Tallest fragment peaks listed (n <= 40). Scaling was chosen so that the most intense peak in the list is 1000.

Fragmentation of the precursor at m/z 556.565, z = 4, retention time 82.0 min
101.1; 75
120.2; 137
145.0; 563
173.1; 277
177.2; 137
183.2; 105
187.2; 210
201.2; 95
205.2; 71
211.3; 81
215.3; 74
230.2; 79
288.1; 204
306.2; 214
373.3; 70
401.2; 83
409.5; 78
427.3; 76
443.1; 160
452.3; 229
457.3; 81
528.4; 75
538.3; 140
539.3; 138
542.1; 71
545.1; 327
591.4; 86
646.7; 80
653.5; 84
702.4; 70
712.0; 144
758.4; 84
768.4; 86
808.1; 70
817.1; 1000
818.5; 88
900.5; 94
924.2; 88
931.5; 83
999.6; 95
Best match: TAGFTLPLLQHLITHQPHAK - highly likely
Molecular formula: C103H163N29O26; Matched intensity: 56%; Backbone bonds with an ion: 9 of 19; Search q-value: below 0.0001; Observed mass: 2222.231 Da; Stretches of unproven order: T1-A2, T5-L6, L9-L12, T14-Q16, P17-K20
Annotation:
120.2	imm(F)
145.0	a2
173.1	b2
201.2	y2-NH3
230.2	b3
452.3	y4
545.1	y14+++
591.4	b6 or y10++
712.0	y12++
768.4	y13++
808.1	y14-H2O++
817.1	y14++
818.5	y7
924.2	y16++
931.5	y8

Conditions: Sample conditions: organism: Salmonella enterica serovar Typhimurium; material: cells; medium: M9CA medium with glucose. The proteins had been digested by trypsin. Instrument of acquisition: Orbitrap Fusion Lumos. Fragment m/z values are accurate only to about 0.5.